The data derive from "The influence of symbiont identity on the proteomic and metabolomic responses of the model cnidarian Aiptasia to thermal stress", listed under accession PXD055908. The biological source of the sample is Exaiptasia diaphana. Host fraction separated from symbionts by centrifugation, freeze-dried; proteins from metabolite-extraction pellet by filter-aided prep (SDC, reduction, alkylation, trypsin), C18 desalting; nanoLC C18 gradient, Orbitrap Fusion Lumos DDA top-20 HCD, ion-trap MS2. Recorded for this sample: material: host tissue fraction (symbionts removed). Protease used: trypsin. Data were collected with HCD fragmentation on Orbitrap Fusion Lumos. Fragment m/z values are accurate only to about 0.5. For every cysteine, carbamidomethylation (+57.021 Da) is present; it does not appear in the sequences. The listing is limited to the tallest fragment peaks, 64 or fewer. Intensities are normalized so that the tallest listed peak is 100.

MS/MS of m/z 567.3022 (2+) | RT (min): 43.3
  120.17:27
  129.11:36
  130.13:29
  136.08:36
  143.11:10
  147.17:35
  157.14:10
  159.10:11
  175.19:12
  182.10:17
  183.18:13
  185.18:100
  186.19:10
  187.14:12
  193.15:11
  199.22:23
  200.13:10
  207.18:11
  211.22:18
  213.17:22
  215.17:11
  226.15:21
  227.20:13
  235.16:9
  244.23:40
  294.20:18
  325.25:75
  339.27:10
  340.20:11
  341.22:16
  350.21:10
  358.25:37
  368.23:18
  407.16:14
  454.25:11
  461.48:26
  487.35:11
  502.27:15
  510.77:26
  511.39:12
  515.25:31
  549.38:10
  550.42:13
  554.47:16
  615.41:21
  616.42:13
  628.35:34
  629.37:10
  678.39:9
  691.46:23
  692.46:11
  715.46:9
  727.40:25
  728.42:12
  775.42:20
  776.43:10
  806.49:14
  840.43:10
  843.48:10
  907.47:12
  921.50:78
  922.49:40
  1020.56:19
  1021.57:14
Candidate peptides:
#1 LVDDHFLFK, 99%
PTMs: none | Elemental formula: C55H80N12O14 | Theoretical neutral mass: 1132.5917 Da | Bond coverage: 8 of 8 | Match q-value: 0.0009
Marked peaks:
  147.17 y1 +K
  294.20 y2 +F
  554.47 y4 +FL
  691.46 y5 +H
  806.49 y6 +D
  921.50 y7 +D
  461.48 y7++
  1020.56 y8 +V
  510.77 y8++
  213.17 b2 +LV
  727.40 b6
  840.43 b7 +L
  129.11 y1-H2O
  185.18 a2
  120.17 immonium F
  692.46 y5 iso1
  728.42 b6 iso1
  922.49 y7 iso1
  1021.57 y8 iso1